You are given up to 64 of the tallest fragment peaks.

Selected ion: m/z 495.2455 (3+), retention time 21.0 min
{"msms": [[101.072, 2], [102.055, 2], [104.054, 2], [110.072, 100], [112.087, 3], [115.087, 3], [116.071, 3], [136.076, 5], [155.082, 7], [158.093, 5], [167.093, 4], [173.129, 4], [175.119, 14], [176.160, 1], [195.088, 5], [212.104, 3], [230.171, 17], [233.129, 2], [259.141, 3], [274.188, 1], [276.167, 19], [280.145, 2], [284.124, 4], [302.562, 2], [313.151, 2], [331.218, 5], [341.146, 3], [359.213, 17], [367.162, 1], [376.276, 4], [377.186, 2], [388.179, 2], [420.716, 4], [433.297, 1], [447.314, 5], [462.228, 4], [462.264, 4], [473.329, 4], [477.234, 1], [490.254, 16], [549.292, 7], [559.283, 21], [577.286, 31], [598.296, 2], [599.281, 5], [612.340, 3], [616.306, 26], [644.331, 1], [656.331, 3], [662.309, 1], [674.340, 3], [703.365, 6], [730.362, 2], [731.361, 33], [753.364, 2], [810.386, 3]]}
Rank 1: (+229.16)-EMSPGHGPGETR
Est. probability: 99%
Modifications: a TMT 6/10/11-plex tag on the N-terminus | Calculated monoisotopic mass: 1482.7088 Da | Error: +3.9 ppm | Intensity explained: 88% | Cleavages seen: 10 of 11 | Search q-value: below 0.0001 | Protein match: Band 4.1-like protein 2 (Epb41l2, O70318) | Position in protein: 696-707 | Species: Mus musculus | Neutral mass: 1482.715 Da | Order not shown by the fragments: G9-E10
Peak identities: immonium H = 110.072, b(5) = 731.361, b(3) = 577.286, y(6) = 616.306, y(5) = 559.283, y(2) = 276.167, intact tag = 230.171, b(1) = 359.213, b(2) = 490.254, y(1) = 175.119, a(3) = 549.292, PG internal = 155.082, a(5) = 703.365, y(1)-NH3 = 158.093, a(1) = 331.218, GH internal = 195.088, y(6)-NH3 = 599.281, GH-CO internal = 167.093, y(4) = 462.228, PGE internal = 284.124, a(2) = 462.264, y(8) = 810.386, GPGE internal = 341.146, b(4) = 674.340, y(2)-NH3 = 259.141, GPG internal = 212.104, b(4)-H2O = 656.331, immonium R-NH3 = 112.087, y(6)-H2O = 598.296, immonium E = 102.055, y(5)²⁺ = 280.145, y(7)²⁺ = 377.186, y(3)-NH3 = 388.179, y(7) = 753.364, immonium M = 104.054

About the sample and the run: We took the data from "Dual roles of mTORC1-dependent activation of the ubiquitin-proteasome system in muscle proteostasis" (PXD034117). Material from Mus musculus was analysed. Experimental condition: material: skeletal muscle. Digested with trypsin. Instrument of acquisition: Q Exactive HF.